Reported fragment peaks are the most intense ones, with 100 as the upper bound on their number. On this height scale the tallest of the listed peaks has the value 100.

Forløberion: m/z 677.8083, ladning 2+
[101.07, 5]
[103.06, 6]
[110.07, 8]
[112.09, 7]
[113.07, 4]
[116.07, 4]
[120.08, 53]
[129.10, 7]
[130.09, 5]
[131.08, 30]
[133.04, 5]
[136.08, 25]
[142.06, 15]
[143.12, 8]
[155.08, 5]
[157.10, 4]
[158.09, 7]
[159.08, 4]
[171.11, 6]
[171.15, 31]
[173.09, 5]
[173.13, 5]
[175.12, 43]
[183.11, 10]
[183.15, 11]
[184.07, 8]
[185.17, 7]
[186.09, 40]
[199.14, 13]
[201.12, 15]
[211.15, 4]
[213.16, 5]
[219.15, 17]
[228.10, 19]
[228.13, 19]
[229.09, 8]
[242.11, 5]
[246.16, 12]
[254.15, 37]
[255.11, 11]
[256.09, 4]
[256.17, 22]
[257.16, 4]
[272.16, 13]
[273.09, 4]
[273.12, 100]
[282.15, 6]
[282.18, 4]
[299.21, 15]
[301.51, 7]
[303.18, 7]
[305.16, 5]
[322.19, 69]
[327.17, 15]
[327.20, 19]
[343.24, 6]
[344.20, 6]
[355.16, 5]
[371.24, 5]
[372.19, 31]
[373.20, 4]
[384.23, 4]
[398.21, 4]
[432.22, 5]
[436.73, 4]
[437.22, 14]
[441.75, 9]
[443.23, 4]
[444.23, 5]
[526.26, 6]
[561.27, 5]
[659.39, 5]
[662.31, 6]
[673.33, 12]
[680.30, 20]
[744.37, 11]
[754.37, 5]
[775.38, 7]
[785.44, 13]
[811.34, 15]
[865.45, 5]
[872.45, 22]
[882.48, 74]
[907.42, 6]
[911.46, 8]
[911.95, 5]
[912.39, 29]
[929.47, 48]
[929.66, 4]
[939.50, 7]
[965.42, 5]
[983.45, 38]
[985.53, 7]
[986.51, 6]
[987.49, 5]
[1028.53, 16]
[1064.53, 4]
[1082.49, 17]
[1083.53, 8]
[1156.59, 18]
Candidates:
1. [Carbamidomethyl]-TNVATMGADDFR (prob. 0.75)
Observed mass: 1353.602 Da
Fragment ions: 273.12 b2; 322.19 y2; 120.08 immonium F; 175.12 y1; 254.15 int VAT-H2O; 372.19 b3; 131.08 a1; 912.39 y8; 680.30 y6; 1082.49 y10; 811.34 y7; 437.22 y3; 272.16 int VAT; 255.11 b2-H2O; 158.09 y1-NH3; 112.09 immonium R-NH3; 526.26 b5-H2O; 344.20 a3; 355.16 b3-NH3; 965.42 y9-H2O; 305.16 y2-NH3; 443.23 b4; 256.09 b2-NH3; 159.08 b1

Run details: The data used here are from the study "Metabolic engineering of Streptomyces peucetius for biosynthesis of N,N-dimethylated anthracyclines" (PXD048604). Species sampled: Streptomyces peucetius subsp. caesius. Digestion of the proteins employed trypsin. How were the spectra acquired? On Q Exactive HF, using HCD.